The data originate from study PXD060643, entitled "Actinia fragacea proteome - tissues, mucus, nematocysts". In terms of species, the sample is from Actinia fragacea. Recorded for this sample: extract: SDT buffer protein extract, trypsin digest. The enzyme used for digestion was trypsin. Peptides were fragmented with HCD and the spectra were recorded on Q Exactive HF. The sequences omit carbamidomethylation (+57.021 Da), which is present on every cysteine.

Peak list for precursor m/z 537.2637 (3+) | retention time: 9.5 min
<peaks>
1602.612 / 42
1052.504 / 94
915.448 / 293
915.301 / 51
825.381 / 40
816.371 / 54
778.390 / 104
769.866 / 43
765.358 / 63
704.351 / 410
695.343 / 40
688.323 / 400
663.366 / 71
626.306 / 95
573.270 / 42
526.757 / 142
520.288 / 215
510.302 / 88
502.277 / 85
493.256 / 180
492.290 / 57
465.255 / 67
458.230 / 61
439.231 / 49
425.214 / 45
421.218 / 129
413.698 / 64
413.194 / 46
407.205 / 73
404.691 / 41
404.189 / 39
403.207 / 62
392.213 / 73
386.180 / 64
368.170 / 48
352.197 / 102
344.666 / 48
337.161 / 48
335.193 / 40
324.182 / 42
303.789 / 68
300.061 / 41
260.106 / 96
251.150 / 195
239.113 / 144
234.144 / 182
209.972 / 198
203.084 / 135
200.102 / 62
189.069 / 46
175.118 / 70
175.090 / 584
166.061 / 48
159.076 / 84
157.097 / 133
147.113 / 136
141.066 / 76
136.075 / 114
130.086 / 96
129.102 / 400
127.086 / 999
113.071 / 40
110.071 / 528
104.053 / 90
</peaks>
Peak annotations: no assignments
Peptide: not identified